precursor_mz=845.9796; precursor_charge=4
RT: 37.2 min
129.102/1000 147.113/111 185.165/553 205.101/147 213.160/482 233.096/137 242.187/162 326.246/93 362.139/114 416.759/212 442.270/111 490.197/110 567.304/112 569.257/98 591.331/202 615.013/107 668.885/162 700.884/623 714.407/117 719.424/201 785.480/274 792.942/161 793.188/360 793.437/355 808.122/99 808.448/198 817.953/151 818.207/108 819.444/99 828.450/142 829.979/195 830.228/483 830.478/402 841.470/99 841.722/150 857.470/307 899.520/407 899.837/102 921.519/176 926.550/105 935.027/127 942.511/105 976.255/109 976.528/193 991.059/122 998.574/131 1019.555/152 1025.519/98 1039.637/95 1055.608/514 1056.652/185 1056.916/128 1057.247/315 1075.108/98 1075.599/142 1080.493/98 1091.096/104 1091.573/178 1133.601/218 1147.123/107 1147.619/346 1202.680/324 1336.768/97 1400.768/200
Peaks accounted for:
ion	m/z
a2	185.165
b2	213.160
b3	326.246
y7^2	416.759
int. LKAE	442.270
y10^2	567.304
int. PAVGED	569.257
y5	591.331
y13-CH4SO^2	668.885
y13^2	700.884
y6	719.424
y29^4	792.942
y29^4 M+1	793.188
y29^4 M+2	793.437
precursor-CH4SO^4	829.979
precursor-CH4SO^4 M+1	830.228
precursor-CH4SO^4 M+2	830.478
precursor-H2O^4	841.470
precursor-NH3^4	841.722
y16^2	857.470
y25^3	899.520
y17^2	921.519
b8	926.550
y26^3	942.511
b18^2	991.059
b9	1039.637
y29^3	1056.916
y29^3 M+1	1057.247
b20^2	1075.108
y10	1133.601
y13-CH4SO	1336.768
y13	1400.768
Possible identities: {"IVLETEKLLNSDALKAEIPAVGEDIKVM(+15.99)GLR": "strong"}
Modified residues: oxidation on M28; Calculated mass: 3379.8636 Da; Share of listed intensity explained: 55%; Backbone bonds with an ion: 14 of 30; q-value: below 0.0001; Source protein: S-adenosylmethionine synthase (mat, P0CW63); Order taken from the database: I1-V2, E4-T5, K7-L8, N10-L14, A16-I18, P19-A20, G22-D24, V27-R31
Another precursor seems to contribute: TMEQFGVNPISEIVK [z=2] - y1 147.113, b2 233.096, b3 362.139, b4 490.197, y7 785.480, y10 1055.608, y11 1202.680

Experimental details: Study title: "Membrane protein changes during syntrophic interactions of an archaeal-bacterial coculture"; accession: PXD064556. Species in the dataset: Nitratidesulfovibrio vulgaris str. Hildenborough and Methanococcus maripaludis S2. Recorded for this sample: treatment: monoculture; material: whole cells; medium: CCMA medium, anaerobic, 37 °C; time: stationary phase. The protease used was trypsin. The spectra come from Orbitrap Exploris 480, and fragmentation was by HCD.